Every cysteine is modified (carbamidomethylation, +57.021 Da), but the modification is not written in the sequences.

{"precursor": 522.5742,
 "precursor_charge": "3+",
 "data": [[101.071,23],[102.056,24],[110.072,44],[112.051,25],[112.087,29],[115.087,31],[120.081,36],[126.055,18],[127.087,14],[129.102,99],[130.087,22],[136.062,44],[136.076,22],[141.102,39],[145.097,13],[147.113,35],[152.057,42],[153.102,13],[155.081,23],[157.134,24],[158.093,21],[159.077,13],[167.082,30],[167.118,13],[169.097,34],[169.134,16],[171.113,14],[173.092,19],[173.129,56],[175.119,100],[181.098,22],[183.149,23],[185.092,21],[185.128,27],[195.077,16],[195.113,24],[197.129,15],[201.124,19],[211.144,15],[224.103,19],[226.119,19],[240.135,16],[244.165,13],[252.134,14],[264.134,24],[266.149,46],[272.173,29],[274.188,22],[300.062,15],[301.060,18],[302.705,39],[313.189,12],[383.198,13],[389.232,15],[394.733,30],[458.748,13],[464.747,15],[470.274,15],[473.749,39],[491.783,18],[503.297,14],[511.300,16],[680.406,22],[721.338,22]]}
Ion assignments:
102.056	a1
129.102	y1-H2O
130.087	y1-NH3
147.113	y1
173.092	a2
201.124	y2-NH3
383.198	b4-H3PO4
721.338	y7
What it could be:
1. EAT(+79.97)VPPAVASEESAK, probability 0.60

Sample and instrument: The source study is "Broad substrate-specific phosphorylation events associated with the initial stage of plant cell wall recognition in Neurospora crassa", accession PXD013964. The biological source of the sample is Neurospora crassa. Sample conditions: strain: FGSC 2489; genotype: wild type; medium: Vogel's salts, pre-grown on 2% sucrose; treatment: D-glucose; dose: 2 mM; time: 2 minute; extract: IMAC phosphopeptide enrichment. The digesting enzyme was trypsin. Analysis was carried out on Q Exactive.